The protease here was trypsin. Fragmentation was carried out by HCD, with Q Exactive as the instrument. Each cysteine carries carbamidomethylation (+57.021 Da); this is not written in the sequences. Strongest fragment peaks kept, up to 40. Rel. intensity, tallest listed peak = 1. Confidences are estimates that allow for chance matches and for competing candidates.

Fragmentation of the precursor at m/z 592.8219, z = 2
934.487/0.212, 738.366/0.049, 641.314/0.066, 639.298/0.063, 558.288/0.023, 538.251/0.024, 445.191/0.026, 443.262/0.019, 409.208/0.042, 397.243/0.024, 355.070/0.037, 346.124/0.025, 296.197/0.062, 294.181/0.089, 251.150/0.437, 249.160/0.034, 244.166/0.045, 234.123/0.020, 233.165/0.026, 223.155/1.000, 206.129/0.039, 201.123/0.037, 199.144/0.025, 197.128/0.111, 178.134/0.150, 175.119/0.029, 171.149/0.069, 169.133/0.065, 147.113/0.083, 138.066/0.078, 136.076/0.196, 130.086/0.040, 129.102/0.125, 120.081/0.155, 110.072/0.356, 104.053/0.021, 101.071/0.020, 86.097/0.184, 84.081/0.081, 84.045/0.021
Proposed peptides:
#1 HIPVVTEDFK (near certain)
PTMs: none
Formula: C55H85N13O16
Mass error: +4.7 ppm
Intensity explained: 83%
Backbone bonds with an ion: 7 of 9
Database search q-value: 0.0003
Measured neutral mass: 1183.629 Da
Order not shown by the fragments: H1-I2, P3-V4
Peaks accounted for: a2+ (223.16) | b2+ (251.15) | imm(H) (110.07) | y8+ (934.49) | imm(L/I) (86.10) | imm(F) (120.08) | y1-H2O+ (129.10) | int(PV) (197.13) | y2+ (294.18) | y1+ (147.11) | imm(K-NH3) (84.08) | int(VV-CO) (171.15) | int(PVVTED) (641.31) | int(PV-CO) (169.13) | y5+ (639.30) | int(PVV) (296.20) | y6+ (738.37) | y3+ (409.21) | y1-NH3+ (130.09) | int(VT) (201.12) | int(VTED) (445.19) | int(VV) (199.14) | int(TED) (346.12) | y4+ (538.25) | int(PVVT) (397.24) | imm(E-H2O) (84.05)